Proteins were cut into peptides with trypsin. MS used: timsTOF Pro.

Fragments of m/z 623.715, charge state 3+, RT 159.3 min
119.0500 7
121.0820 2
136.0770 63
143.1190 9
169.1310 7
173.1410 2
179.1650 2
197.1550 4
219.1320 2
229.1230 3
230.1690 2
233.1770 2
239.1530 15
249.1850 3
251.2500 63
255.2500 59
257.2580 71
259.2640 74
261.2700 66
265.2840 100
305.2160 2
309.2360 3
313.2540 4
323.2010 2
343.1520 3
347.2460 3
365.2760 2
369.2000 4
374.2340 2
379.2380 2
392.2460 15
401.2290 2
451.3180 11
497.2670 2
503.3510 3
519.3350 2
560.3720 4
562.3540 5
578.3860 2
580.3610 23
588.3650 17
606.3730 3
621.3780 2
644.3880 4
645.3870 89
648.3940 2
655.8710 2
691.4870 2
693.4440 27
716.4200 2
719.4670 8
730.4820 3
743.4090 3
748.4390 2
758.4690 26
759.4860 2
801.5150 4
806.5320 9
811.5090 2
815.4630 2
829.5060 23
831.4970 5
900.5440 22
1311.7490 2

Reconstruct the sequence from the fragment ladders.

For precursor m/z 623.715 and charge 3+: neutral mass 1868.123 Da.

The y ions, taken from the C-terminus, build up from water plus a proton (19.018):
y1 451.3180: +432.3002 = K(+304.21)
y2 580.3610: +129.0430 = E
y3 693.4440: +113.0830 = L/I
y4 806.5320: +113.0880 = L/I
Taking the last y ion from MH+ leaves 1062.60 = an unassigned stretch

b-ion ladder, read starting at the N-terminus, from a single proton (1.007):
b1 392.2460: +391.2387 = S with the terminal +304.21
b3 588.3650: +196.1190 = a gap (could be P + V, in either order)
b4 645.3870: +57.0220 = G
b5 758.4690: +113.0820 = L/I
b6 829.5060: +71.0370 = A
b7 900.5440: +71.0380 = A

The complement of y 806.5320 lies 163.06 from b 900.5440: Y

Reading, N- to C-terminus: [TMTpro]-S[196.1190 Da]GLAAYLLEK[TMTpro] (unresolved stretches are given as masses). I and L are not distinguished.

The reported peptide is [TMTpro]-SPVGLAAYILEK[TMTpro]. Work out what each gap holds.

PV accounts for the 196.1190 gap (calc. 196.121).
The whole peptide comes to 1868.127 Da, against 1868.123 measured.

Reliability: confident, 99%
What each peak is: {"451.32": "y(1)", "580.36": "y(2)", "693.44": "y(3)", "806.53": "y(4)", "392.25": "b(1)", "588.37": "b(3)", "645.39": "b(4)", "758.47": "b(5)", "829.51": "b(6)", "900.54": "b(7)", "562.35": "y(2)-H2O", "560.37": "a(3)", "801.52": "a(6)", "136.08": "imm Y", "305.22": "cleaved tag"}